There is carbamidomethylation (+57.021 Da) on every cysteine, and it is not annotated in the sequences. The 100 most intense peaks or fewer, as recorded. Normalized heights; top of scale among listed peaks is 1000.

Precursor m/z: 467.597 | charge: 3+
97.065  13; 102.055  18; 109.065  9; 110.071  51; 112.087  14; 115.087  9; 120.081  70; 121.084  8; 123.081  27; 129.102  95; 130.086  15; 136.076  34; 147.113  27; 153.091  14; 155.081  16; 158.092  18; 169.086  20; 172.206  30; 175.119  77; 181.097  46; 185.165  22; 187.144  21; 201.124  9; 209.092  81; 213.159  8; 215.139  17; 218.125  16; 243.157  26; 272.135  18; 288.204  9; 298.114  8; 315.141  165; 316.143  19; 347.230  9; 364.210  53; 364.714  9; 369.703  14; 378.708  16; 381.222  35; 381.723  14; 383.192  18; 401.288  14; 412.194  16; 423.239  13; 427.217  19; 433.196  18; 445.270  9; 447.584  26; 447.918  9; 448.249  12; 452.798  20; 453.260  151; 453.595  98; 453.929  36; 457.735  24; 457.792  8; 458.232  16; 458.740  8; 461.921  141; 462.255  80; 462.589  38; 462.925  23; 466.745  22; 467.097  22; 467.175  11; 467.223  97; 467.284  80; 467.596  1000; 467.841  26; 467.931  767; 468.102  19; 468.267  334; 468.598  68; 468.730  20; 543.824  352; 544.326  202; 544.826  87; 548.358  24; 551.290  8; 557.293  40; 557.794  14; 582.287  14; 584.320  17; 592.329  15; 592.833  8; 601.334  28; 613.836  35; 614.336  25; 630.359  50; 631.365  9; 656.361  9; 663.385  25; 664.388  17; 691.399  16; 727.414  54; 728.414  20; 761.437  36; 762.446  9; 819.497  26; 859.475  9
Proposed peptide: (carb)-RDPLGRDFLLR (confidence 0.99)
PTMs: carbamylation on the N-terminus; Formula: C61H101N21O17; Calculated monoisotopic mass: 1399.7684 Da; Matched intensity: 68%; Bonds covered: 8 of 10; Protein: Autism susceptibility gene 2 protein (AUTS2, Q8WXX7); Taxon: Homo sapiens; Measured neutral mass: 1399.769 Da; Order not shown by the fragments: L4-R6
Matched peaks: 175.119 is y1 | 288.204 is y2 | 401.288 is y3 | 548.358 is y4 | 663.385 is y5 | 543.824 is y9 2+ | 601.334 is y10 2+ | 315.141 is b2 | 412.194 is b3 | 369.703 is b6 2+ | 427.217 is b7 2+ | 557.293 is b9 2+ | 613.836 is b10 2+ | 158.092 is y1-NH3 | 859.475 is y7-NH3 | 592.329 is y10-H2O 2+ | 298.114 is b2-NH3 | 461.921 is prec-NH3 3+ | 467.596 is prec 3+ | 272.135 is internal-RD | 383.192 is internal-DPLG | 112.087 is imm. R-NH3 | 120.081 is imm. F | 121.084 is imm. F isotope | 316.143 is b2 isotope | 462.255 is prec-NH3 3+ isotope | 462.589 is prec-NH3 3+ 2nd isotope | 462.925 is prec-NH3 3+ 3rd isotope | 467.931 is prec 3+ isotope | 468.267 is prec 3+ 2nd isotope | 468.598 is prec 3+ 3rd isotope | 544.326 is y9 2+ isotope | 544.826 is y9 2+ 2nd isotope | 557.794 is b9 2+ isotope | 592.833 is y10-H2O 2+ isotope | 614.336 is b10 2+ isotope | 664.388 is y5 isotope

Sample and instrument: organism=Homo sapiens. Sample conditions: strain: U2OS; treatment: hydroxyurea; time: 24 h; extract: His10-SUMO-2 conjugate purification (denaturing). The peptides come from proteins digested with trypsin. Dissociation method: HCD.